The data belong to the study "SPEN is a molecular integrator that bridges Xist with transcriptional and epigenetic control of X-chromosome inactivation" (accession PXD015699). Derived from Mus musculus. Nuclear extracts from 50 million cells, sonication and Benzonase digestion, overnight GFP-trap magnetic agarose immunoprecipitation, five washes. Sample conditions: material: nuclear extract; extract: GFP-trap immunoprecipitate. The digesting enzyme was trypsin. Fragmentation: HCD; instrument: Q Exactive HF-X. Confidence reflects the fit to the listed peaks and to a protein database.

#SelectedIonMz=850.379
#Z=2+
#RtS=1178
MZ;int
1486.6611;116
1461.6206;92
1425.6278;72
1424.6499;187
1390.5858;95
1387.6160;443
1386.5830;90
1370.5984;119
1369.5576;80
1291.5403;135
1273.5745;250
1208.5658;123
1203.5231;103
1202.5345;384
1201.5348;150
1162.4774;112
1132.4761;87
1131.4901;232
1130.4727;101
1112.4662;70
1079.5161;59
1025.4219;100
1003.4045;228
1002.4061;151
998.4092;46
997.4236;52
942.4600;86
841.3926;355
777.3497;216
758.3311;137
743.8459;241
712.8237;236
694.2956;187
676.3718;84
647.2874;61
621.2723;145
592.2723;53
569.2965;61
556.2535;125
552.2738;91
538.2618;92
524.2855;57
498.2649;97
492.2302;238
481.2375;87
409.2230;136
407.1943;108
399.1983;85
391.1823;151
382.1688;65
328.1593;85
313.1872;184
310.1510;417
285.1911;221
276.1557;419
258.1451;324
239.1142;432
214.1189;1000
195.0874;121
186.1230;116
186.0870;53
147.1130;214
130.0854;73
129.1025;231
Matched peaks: y1 +K 147.1130; y2 +E 276.1557; y3 +M 407.1943; y5 +GQ 592.2723; y9 1025.4219; y10 +H 1162.4774; y11 +E 1291.5403; y12 +V 1390.5858; y13 +A 1461.6206; b2 +TH 239.1142; b3 +A 310.1510; b4 +V 409.2230; b5 +E 538.2618; b12²⁺ 647.2874; y1-H2O 129.1025; y1-NH3 130.0854; y2-H2O 258.1451
Matches:
1. THAVEHSQMSGQMEK (0.99)
Mods: none | Elemental formula: C68H110N22O25S2 | Explained intensity: 29% | Bond coverage: 9 of 14 | Protein match: Zinc finger protein 646 (Zfp646, Q6NV66) | Protein positions: 1571-1585 | Taxon: Mus musculus | Observed mass: 1698.743 Da
Likely interfering peptide: GGVVNAAKDEHETDEK/2 at m/z 849.90, with b3 214.1189; b4 313.1872; y3 391.1823; y4 492.2302; b6 498.2649; y5 621.2723; y6 758.3311; y8 1002.4061; y10 1201.5348